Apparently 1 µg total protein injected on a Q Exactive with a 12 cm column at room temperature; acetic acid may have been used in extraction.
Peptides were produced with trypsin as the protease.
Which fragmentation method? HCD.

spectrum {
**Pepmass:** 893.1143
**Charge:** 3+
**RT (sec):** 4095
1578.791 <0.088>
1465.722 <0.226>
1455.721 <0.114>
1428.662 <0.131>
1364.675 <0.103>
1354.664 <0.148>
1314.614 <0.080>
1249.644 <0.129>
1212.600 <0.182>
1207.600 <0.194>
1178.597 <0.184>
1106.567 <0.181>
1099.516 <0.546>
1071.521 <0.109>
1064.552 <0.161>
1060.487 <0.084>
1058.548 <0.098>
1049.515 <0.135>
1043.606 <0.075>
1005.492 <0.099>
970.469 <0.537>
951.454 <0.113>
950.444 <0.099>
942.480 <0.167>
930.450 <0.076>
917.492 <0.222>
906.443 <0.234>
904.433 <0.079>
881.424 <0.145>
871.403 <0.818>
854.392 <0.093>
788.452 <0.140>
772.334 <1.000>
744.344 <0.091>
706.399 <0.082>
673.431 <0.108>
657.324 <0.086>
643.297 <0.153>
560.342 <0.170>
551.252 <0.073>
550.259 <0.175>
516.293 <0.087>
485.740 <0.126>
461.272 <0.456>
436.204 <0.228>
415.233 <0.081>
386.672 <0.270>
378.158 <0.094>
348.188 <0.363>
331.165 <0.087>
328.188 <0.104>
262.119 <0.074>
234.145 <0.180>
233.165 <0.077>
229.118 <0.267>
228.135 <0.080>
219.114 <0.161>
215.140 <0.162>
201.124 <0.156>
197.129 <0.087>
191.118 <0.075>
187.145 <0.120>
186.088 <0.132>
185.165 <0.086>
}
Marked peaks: 234.145 y2 +SK, 348.188 y3 +N, 461.272 y4 +L, 560.342 y5 +V, 673.431 y6 +L, 788.452 y7 +D, 917.492 y8 +E, 1064.552 y9 +F, 1178.597 y10 +N, 1249.644 y11 +A, 1364.675 y12 +D, 1465.722 y13 +T, 1578.791 y14 +L, 643.297 b8, 772.334 b9 +E, 386.672 b9++, 871.403 b10 +V, 436.204 b10++, 970.469 b11 +V, 485.740 b11++, 1099.516 b12 +E, 550.259 b12++, 1212.600 b13 +L, 657.324 b14++ +T, 1428.662 b15 +D, 331.165 y3-NH3, 378.158 b9-NH3++, 744.344 a9, 942.480 a11, 1071.521 a12, 186.088 internal-AN, 187.145 internal-LT-CO, 197.129 internal-LT-H2O, 201.124 internal-EV-CO, 215.140 internal-LT, 228.135 internal-LN, 229.118 internal-EV, 262.119 internal-NF, 328.188 internal-EVV
Best hit: RGGGGSGNEVVELTDANFEDLVLNSK
Estimated confidence: 90%
Molecular formula: C112H181N33O43; Calculated mass: 2676.2991 Da; Error: +8.2 ppm; Cleavages seen: 17 of 25; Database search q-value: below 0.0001